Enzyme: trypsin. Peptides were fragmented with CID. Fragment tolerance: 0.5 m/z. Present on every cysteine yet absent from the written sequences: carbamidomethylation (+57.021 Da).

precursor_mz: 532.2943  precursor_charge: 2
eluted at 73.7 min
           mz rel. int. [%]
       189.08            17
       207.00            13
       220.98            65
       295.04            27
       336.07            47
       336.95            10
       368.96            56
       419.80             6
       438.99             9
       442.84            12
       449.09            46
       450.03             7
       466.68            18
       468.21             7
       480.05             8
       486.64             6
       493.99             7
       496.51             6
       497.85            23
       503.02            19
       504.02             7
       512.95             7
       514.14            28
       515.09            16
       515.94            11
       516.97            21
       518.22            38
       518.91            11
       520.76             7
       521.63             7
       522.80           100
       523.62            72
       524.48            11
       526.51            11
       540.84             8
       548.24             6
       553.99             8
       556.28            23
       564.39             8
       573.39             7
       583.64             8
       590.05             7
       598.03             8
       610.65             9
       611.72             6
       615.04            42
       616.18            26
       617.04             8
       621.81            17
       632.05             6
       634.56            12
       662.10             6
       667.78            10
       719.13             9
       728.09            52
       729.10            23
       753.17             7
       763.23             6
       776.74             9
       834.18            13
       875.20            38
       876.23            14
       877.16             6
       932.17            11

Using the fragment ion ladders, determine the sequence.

Precursor m/z 532.2943, charge 2+, neutral mass 1062.574 Da.

y ladder as read from the C-terminus, with water plus a proton (19.018) as the base:
y2 189.08: +170.06 = a gap that could be A + V, or G + L/I
y3 336.07: +146.99 = F
y4 449.09: +113.02 = L/I
y5 548.24: +99.15 = V
y6 662.10: +113.86 = N
y7 763.23: +101.13 = T
y8 834.18: +70.95 = A
From the last y ion to the intact peptide (MH+): 229.40 = a gap that could be D + N, or K/Q + T

b ladder (N-terminus first), start = proton (1.007):
b? 615.04: +614.03 = a gap that this step does not resolve
b? 728.09: +113.05 = L/I
b? 875.20: +147.11 = F
b? 932.17: +56.97 = G
Step from the final b ion to the whole peptide (MH+ - H2O): 113.40 = L/I

Result: (229.40 Da)ATNVLFGL, incomplete where a mass is shown. Each L may be isoleucine.

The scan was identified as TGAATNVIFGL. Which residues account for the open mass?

Gap 229.40 -> TGA (229.106)
The peptide's calculated mass is 1062.571 Da.

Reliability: very high
Fragment matches:
189.08: y(2)+
336.07: y(3)+
449.09: y(4)+
548.24: y(5)+
662.10: y(6)+
763.23: y(7)+
834.18: y(8)+
615.04: b(7)+
728.09: b(8)+
875.20: b(9)+
932.17: b(10)+
598.03: b(7)-NH3+
522.80: precursor-H2O++
450.03: y(4)+ isotope
729.10: b(8)+ isotope
876.23: b(9)+ isotope